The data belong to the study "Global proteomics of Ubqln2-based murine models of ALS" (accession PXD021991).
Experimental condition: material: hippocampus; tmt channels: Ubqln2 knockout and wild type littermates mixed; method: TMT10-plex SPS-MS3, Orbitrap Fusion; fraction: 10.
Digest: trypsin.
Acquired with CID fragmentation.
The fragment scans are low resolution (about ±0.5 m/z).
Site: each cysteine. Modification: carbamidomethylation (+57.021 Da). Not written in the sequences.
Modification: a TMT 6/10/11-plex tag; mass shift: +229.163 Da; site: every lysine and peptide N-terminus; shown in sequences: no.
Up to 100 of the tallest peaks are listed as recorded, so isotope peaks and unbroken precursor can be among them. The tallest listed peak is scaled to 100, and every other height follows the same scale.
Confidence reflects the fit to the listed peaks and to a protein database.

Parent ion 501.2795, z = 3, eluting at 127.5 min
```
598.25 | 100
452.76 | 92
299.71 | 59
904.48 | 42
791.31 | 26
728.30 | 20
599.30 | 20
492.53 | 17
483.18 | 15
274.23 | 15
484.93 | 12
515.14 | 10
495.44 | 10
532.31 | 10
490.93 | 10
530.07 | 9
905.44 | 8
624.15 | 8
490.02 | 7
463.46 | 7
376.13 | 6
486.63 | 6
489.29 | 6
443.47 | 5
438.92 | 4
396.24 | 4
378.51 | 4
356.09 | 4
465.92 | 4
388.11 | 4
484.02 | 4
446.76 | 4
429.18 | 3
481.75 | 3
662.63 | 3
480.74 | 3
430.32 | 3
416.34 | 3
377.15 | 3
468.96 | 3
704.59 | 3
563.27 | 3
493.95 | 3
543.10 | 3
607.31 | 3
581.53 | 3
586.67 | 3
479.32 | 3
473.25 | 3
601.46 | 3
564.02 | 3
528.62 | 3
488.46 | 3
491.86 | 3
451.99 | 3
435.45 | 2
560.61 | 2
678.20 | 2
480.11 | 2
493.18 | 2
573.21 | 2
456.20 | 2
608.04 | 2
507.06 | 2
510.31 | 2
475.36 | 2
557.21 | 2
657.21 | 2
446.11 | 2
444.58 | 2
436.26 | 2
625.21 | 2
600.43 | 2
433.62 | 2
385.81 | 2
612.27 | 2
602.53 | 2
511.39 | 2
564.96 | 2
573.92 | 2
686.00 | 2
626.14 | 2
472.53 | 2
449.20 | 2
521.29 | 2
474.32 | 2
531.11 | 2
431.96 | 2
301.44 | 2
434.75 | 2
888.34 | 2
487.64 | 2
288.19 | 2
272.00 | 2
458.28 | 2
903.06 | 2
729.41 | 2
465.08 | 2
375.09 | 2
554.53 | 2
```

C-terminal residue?
The residue is arginine (R).

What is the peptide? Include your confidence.
1. GM[Oxidation]EDLIPLVNR	high, 90%

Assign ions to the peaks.
y3 = 388.11; y5 = 598.25; y5++ = 299.71; b3 = 563.27; b4 = 678.20; b5 = 791.31; b6 = 904.48; b6++ = 452.76; y4-H2O = 483.18; b7-H2O++ = 492.53; parent-H2O+++ = 495.44; y4-H2O M+1 = 484.02; y5 M+1 = 599.30; b6 M+1 = 905.44